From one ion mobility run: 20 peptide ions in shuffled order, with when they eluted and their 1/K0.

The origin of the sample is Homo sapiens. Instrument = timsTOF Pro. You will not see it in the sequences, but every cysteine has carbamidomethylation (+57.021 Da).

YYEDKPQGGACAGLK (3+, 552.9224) RT 26.8 min; 1/K0 = 0.822
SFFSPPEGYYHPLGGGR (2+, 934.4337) RT 62.8 min; 1/K0 = 1.130
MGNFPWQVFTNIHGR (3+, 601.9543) RT 79.0 min; 1/K0 = 0.854
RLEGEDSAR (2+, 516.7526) RT 0.6 min; 1/K0 = 0.849
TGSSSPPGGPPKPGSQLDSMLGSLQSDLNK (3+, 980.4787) RT 76.8 min; 1/K0 = 1.035
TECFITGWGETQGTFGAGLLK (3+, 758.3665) RT 88.8 min; 1/K0 = 1.000
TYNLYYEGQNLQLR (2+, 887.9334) RT 63.0 min; 1/K0 = 1.118
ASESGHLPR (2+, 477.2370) RT 7.9 min; 1/K0 = 0.837
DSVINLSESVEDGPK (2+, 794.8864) RT 59.1 min; 1/K0 = 1.064
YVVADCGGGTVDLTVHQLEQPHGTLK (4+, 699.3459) RT 58.9 min; 1/K0 = 0.949
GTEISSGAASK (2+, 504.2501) RT 12.5 min; 1/K0 = 0.835
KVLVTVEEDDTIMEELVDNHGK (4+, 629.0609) RT 73.5 min; 1/K0 = 0.885
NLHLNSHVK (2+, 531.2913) RT 12.2 min; 1/K0 = 0.861
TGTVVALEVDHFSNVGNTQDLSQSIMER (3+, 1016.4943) RT 78.0 min; 1/K0 = 1.081
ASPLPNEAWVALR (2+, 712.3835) RT 69.3 min; 1/K0 = 1.004
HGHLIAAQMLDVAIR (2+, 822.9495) RT 58.4 min; 1/K0 = 1.092
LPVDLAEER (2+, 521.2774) RT 44.9 min; 1/K0 = 0.872
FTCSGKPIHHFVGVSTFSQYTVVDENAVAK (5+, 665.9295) RT 58.0 min; 1/K0 = 0.972
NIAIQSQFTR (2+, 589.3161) RT 44.0 min; 1/K0 = 0.904
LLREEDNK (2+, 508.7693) RT 4.7 min; 1/K0 = 0.850